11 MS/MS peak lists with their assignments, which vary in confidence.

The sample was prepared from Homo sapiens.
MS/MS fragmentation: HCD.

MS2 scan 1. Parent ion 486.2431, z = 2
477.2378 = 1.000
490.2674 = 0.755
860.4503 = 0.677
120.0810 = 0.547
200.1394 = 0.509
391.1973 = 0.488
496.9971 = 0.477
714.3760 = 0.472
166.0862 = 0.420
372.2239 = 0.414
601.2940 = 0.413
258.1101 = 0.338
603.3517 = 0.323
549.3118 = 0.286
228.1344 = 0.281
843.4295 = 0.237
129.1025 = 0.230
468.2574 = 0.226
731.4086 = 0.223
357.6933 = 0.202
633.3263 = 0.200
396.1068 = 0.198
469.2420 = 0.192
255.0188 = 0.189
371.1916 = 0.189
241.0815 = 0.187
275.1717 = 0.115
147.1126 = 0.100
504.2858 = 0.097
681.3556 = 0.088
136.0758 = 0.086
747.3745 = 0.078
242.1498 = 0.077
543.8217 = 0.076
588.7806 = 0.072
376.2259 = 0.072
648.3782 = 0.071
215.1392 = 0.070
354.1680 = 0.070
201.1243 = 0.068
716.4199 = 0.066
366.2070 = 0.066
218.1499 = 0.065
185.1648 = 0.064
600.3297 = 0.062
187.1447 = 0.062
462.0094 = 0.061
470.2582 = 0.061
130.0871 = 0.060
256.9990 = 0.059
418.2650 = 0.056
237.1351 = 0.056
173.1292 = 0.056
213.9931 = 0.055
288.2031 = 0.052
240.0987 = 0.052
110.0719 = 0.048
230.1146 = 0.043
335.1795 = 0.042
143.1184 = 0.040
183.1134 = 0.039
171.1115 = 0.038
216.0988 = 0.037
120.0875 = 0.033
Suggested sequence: QELDNPGAK (confidence 0.99)
Interpreted peaks: 129.1025 y1-18; 130.0871 y1-17; 147.1126 y1; 200.1394 y2-18; 201.1243 y2-17; 218.1499 y2; 230.1146 a2; 240.0987 b2-18; 241.0815 b2-17; 258.1101 b2; 275.1717 y3; 354.1680 b3-17; 357.6933 y7^2; 371.1916 b3; 372.2239 y4; 469.2420 y5-17; 477.2378 parent-18^2; 601.2940 y6; 714.3760 y7; 843.4295 y8

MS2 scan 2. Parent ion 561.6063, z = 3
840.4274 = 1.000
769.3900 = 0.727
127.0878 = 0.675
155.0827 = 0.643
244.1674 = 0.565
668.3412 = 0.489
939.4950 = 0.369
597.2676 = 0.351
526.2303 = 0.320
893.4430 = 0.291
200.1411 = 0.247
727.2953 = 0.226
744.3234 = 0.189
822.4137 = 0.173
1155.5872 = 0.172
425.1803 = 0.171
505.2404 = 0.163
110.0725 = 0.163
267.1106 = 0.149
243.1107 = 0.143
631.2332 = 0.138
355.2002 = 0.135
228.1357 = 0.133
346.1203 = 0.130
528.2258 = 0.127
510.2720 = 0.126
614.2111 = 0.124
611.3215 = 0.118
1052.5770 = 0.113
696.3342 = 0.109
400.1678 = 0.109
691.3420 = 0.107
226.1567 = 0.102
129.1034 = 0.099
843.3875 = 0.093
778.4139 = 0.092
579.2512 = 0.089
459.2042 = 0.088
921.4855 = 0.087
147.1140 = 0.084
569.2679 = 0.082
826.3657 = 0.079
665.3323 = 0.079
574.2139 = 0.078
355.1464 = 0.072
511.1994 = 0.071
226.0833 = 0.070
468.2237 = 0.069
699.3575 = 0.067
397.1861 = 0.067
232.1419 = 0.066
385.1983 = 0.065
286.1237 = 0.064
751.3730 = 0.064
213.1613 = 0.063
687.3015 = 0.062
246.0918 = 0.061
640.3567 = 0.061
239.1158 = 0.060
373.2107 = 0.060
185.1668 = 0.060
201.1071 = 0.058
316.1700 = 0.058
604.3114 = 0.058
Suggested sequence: PMNQC[+57.0215]LVATGTHEPK (confidence 0.99)
Interpreted peaks: 110.0725 immonium H; 129.1034 y1-18; 147.1140 y1; 185.1668 int. LV-28; 201.1071 a2; 213.1613 int. LV; 226.1567 y2-18; 239.1158 int. TH; 243.1107 int. NQ; 244.1674 y2; 246.0918 int. MN; 267.1106 int. HE; 355.2002 y3-18; 373.2107 y3; 385.1983 y7^2; 397.1861 int. TGTH; 425.1803 int. GTHE; 510.2720 y4; 611.3215 y5; 614.2111 b5-17; 631.2332 b5; 668.3412 y6; 727.2953 b6-17; 744.3234 b6; 751.3730 y7-18; 769.3900 y7; 822.4137 y8-18; 826.3657 b7-17; 840.4274 y8; 843.3875 b7; 921.4855 y9-18; 939.4950 y9; 1052.5770 y10

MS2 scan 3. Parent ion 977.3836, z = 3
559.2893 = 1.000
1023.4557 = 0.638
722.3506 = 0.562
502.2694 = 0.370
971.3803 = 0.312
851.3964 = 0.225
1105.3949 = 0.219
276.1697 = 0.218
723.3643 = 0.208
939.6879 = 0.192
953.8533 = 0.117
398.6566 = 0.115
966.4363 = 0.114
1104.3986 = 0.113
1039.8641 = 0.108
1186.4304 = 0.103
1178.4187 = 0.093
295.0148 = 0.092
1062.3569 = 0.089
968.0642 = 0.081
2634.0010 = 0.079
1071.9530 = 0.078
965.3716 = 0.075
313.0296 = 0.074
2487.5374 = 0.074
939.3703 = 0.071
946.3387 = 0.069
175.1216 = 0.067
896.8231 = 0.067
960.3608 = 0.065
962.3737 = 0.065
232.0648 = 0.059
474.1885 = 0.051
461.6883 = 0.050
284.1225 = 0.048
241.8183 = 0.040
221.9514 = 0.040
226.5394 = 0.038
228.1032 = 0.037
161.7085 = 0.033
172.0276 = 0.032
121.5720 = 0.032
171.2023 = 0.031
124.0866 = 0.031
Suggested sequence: KDDDGGEDDDANC[+57.0215]NLIC[+57.0215]GDEYGPETR (confidence 0.90)
Interpreted peaks: 175.1216 y1; 276.1697 y2; 474.1885 b4; 502.2694 y4; 559.2893 y5; 722.3506 y6; 851.3964 y7; 966.4363 y8; 971.3803 parent-18^3; 1023.4557 y9; 1062.3569 b10; 1186.4304 b21^2

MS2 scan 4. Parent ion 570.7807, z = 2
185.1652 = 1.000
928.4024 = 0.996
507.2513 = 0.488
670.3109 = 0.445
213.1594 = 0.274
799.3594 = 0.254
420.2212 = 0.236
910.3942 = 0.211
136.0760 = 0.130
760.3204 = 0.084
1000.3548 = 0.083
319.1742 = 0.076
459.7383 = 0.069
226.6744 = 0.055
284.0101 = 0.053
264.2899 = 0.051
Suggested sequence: LVEEYSTSGR (confidence 0.99)
Interpreted peaks: 136.0760 immonium Y; 185.1652 a2; 213.1594 b2; 319.1742 y3; 420.2212 y4; 507.2513 y5; 670.3109 y6; 799.3594 y7; 910.3942 y8-18; 928.4024 y8

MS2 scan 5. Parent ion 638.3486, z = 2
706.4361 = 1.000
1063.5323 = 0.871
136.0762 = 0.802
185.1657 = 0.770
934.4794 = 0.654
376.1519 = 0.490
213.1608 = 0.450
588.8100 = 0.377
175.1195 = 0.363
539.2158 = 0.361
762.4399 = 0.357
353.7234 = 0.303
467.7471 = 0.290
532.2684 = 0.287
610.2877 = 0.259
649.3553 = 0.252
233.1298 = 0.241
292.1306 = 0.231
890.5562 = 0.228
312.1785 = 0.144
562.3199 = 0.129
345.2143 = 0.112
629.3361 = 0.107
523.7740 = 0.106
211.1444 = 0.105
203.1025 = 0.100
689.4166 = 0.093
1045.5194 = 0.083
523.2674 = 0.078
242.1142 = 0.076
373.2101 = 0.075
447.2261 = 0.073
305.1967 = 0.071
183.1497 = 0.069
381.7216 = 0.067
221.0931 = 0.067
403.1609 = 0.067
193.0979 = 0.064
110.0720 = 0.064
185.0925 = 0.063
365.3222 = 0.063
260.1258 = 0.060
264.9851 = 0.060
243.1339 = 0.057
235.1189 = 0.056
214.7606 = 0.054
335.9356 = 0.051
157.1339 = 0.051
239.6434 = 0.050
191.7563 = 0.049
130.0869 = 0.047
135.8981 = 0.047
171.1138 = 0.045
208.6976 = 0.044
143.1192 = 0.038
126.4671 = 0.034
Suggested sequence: VLEGDLSHIHR (confidence 0.99)
Interpreted peaks: 110.0720 immonium H; 175.1195 y1; 185.1657 a2; 213.1608 b2; 243.1339 int. LE; 312.1785 y2; 373.2101 y6-17^2; 381.7216 y6^2; 467.7471 y8^2; 523.2674 y9-18^2; 532.2684 y9^2; 562.3199 y4; 588.8100 y10^2; 629.3361 parent-18^2; 649.3553 y5; 762.4399 y6; 934.4794 y8; 1045.5194 y9-18; 1063.5323 y9

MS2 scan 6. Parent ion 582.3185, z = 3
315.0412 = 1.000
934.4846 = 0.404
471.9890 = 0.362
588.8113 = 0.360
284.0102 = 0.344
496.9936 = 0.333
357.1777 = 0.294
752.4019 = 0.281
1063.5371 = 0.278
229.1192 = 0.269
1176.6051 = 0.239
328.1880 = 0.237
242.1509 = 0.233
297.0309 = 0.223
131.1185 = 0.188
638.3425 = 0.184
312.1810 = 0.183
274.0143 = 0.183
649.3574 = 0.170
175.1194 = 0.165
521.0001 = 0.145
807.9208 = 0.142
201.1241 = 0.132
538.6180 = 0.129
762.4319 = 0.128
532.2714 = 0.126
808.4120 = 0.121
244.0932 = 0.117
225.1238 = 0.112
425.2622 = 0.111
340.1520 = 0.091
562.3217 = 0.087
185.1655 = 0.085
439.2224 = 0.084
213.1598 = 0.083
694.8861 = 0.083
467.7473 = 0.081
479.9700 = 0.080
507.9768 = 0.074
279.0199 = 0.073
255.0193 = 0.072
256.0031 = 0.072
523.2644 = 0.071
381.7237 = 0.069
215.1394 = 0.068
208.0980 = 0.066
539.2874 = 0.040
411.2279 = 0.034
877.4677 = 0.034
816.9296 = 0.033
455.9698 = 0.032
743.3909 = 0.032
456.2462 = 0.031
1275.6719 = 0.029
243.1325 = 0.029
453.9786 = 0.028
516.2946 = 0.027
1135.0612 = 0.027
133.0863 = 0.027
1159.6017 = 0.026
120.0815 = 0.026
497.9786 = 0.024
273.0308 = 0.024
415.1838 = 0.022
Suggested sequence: IQDLVLEGDLSHIHR (confidence 0.99)
Interpreted peaks: 175.1194 y1; 185.1655 int. LV-28; 201.1241 int. LS; 213.1598 int. LV; 215.1394 int. LE-28; 225.1238 b2-17; 229.1192 int. DL; 242.1509 b2; 243.1325 int. LE; 244.0932 int. QD; 312.1810 y2; 328.1880 int. DLV; 340.1520 b3-17; 357.1777 b3; 381.7237 y6^2; 415.1838 int. LEGD; 425.2622 y3; 456.2462 int. QDLV; 467.7473 y8^2; 523.2644 y9-18^2; 532.2714 y9^2; 562.3217 y4; 588.8113 y10^2; 638.3425 y11^2; 649.3574 y5; 694.8861 y12^2; 743.3909 y13-18^2; 752.4019 y13^2; 762.4319 y6; 807.9208 y14-17^2; 877.4677 y7; 934.4846 y8; 1063.5371 y9; 1159.6017 y10-17; 1176.6051 y10; 1275.6719 y11

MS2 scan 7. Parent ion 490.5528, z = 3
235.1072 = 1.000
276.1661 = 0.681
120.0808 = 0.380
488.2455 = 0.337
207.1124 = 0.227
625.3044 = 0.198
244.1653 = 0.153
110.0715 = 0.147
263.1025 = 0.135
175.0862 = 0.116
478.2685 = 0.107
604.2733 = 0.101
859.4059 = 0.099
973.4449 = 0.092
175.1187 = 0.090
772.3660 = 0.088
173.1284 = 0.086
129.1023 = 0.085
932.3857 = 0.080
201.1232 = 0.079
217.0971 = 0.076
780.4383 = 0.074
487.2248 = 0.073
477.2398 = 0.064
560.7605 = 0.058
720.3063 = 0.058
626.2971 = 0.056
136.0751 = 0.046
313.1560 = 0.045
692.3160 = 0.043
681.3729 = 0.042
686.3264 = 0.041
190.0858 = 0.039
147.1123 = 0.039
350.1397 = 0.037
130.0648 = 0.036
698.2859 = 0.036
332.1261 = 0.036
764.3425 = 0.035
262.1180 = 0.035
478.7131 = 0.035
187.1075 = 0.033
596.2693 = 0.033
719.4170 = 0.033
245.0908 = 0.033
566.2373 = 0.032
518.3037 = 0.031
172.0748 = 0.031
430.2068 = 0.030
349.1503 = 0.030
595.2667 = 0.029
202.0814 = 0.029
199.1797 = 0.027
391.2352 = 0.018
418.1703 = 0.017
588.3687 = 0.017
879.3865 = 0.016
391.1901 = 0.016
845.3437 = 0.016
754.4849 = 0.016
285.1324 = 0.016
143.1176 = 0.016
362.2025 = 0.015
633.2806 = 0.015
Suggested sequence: N[+0.9840]FSFNSFHPDTR (confidence 0.99)
Interpreted peaks: 110.0715 immonium H; 120.0808 immonium F; 175.1187 y1; 202.0814 int. NS; 235.1072 a2; 245.0908 b2-18; 262.1180 int. FN; 263.1025 b2; 276.1661 y2; 285.1324 int. FH; 313.1560 y5^2; 332.1261 b3-18; 349.1503 int. SFN; 391.1901 y3; 430.2068 y7^2; 478.7131 y8-17^2; 487.2248 y8^2; 488.2455 y4; 560.7605 y9^2; 595.2667 y10-18^2; 604.2733 y10^2; 625.3044 y5; 698.2859 b6; 772.3660 y6; 845.3437 b7; 859.4059 y7; 973.4449 y8

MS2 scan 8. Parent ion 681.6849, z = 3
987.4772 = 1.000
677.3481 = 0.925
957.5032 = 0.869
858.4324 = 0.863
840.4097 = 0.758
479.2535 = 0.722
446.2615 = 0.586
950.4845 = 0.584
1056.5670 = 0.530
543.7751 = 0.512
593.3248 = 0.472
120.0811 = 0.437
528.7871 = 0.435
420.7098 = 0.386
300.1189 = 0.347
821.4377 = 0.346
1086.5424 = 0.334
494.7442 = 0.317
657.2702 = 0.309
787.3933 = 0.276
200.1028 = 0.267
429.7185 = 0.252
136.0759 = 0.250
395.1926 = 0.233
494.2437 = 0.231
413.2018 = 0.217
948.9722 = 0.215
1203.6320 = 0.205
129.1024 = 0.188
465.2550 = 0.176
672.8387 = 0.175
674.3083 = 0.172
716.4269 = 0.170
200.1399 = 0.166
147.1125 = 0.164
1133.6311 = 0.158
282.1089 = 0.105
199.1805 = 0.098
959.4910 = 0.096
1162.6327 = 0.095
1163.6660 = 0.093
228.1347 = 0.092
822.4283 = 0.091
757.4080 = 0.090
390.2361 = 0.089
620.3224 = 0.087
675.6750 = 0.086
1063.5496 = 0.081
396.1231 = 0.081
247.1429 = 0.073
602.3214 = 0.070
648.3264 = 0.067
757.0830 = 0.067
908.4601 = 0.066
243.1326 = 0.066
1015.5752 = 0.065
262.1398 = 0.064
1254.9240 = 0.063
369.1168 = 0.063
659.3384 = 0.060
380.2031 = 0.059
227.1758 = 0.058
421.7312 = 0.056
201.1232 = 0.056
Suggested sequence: SSDRDLLAVVFYGTEKDK (confidence 0.99)
Interpreted peaks: 120.0811 immonium F; 129.1024 y1-18; 136.0759 immonium Y; 147.1125 y1; 199.1805 int. LL-28; 227.1758 int. LL; 247.1429 int. VF; 262.1398 y2; 390.2361 y3; 420.7098 y7^2; 429.7185 b8^2; 479.2535 b9^2; 494.2437 y8^2; 528.7871 b10^2; 543.7751 y9^2; 593.3248 b11-18^2; 602.3214 b11^2; 620.3224 y5; 659.3384 y6-18; 674.3083 b6; 675.6750 parent-18^3; 677.3481 y6; 787.3933 b7; 840.4097 y7; 858.4324 b8; 948.9722 b17^2; 957.5032 b9; 987.4772 y8; 1056.5670 b10; 1086.5424 y9; 1203.6320 b11

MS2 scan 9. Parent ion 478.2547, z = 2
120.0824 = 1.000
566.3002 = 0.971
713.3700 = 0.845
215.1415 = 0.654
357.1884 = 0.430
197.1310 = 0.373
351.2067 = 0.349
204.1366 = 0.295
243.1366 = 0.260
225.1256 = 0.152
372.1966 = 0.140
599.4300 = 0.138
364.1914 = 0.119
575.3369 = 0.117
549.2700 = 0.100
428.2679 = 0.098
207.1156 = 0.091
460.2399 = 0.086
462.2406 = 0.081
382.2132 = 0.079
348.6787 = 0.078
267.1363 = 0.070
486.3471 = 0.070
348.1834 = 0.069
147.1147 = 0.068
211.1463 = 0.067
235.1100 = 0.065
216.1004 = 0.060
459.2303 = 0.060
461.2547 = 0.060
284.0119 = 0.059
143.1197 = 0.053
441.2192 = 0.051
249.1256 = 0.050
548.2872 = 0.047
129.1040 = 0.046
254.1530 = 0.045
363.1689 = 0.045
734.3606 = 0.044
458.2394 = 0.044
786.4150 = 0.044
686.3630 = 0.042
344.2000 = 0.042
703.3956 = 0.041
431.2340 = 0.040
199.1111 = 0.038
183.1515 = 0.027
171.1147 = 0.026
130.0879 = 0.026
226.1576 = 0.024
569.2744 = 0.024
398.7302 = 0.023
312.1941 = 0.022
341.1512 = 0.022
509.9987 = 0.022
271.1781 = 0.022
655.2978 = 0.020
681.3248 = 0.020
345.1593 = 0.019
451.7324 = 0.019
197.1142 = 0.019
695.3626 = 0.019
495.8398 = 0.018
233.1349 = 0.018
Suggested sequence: ELFSQFGK (confidence 0.75)
Interpreted peaks: 120.0824 immonium F; 129.1040 y1-18; 130.0879 y1-17; 147.1147 y1; 204.1366 y2; 207.1156 int. FS-28; 215.1415 a2; 216.1004 int. SQ; 225.1256 b2-18; 235.1100 int. FS; 243.1366 b2; 345.1593 int. FSQ-18; 348.1834 y6-18^2; 348.6787 y6-17^2; 351.2067 y3; 357.1884 y6^2; 363.1689 int. FSQ; 372.1966 b3-18; 459.2303 b4-18; 461.2547 y4-18; 462.2406 y4-17; 548.2872 y5-18; 549.2700 y5-17; 566.3002 y5; 695.3626 y6-18; 713.3700 y6; 734.3606 b6-18

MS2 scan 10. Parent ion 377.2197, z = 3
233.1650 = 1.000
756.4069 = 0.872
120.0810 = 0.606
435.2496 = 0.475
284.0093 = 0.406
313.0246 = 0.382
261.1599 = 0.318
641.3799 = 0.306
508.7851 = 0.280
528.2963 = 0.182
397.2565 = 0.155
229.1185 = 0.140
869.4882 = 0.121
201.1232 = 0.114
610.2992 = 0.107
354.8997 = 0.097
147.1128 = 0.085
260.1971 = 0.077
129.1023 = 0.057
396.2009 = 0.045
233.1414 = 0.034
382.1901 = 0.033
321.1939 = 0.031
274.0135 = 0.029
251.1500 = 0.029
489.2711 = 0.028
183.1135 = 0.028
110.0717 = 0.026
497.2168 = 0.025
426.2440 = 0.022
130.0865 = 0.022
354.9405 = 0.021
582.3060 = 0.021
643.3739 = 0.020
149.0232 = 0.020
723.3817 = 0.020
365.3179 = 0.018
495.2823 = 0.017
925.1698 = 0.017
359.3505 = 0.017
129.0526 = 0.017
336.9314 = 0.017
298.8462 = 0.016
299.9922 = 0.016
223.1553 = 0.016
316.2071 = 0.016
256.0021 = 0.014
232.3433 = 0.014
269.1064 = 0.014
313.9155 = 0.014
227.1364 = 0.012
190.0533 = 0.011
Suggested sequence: IFLDLMHLK (confidence 0.99)
Interpreted peaks: 110.0717 immonium H; 120.0810 immonium F; 129.1023 y1-18; 130.0865 y1-17; 147.1128 y1; 201.1232 int. LD-28; 223.1553 int. HL-28; 229.1185 int. LD; 233.1650 a2; 251.1500 int. HL; 260.1971 y2; 261.1599 b2; 269.1064 int. MH; 321.1939 y5^2; 382.1901 int. LMH; 397.2565 y3; 426.2440 y7-18^2; 435.2496 y7^2; 489.2711 b4; 497.2168 int. DLMH; 508.7851 y8^2; 528.2963 y4; 641.3799 y5; 756.4069 y6; 869.4882 y7

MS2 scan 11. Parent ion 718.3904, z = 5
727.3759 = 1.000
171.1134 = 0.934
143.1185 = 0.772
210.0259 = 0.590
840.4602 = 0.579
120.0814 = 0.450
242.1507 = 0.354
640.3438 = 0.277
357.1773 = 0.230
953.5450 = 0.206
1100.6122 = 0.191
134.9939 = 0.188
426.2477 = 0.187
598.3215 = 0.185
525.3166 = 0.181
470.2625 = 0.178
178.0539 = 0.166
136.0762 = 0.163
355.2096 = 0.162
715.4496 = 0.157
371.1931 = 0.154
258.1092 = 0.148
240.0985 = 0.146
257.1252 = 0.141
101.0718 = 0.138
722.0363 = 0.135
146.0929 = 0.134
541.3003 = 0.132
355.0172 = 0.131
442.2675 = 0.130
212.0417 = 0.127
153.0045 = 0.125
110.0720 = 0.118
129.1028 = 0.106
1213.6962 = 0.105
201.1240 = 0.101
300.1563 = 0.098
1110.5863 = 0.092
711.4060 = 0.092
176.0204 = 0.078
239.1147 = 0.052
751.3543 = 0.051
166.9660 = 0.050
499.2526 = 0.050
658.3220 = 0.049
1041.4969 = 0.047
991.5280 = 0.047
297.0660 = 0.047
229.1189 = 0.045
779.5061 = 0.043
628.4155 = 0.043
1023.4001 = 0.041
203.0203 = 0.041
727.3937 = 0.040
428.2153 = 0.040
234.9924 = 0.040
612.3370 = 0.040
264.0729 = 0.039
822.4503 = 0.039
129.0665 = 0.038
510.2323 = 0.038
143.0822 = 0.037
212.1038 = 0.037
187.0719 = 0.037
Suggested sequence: [+43.0058]-STLKVAADLQLSTPQKASQHQVLFLLSDVAHAK (confidence 0.80); STLK[+43.0058]VAADLQLSTPQKASQHQVLFLLSDVAHAK (confidence 0.10)
These differ only in where the modification sits.
Interpreted peaks (top candidate): 101.0718 immonium Q; 110.0720 immonium H; 120.0814 immonium F; 129.1028 y1-18; 201.1240 y2-17; 242.1507 int. VAA; 258.1092 int. AAD; 300.1563 int. ADL; 355.2096 y3; 357.1773 int. DLQ; 371.1931 int. AADL; 426.2477 y4; 428.2153 int. ADLQ; 442.2675 int. LQLS; 470.2625 int. DLQL; 525.3166 y5; 640.3438 y6; 727.3759 y7; 822.4503 y8-18; 840.4602 y8; 953.5450 y9; 1100.6122 y10; 1213.6962 y11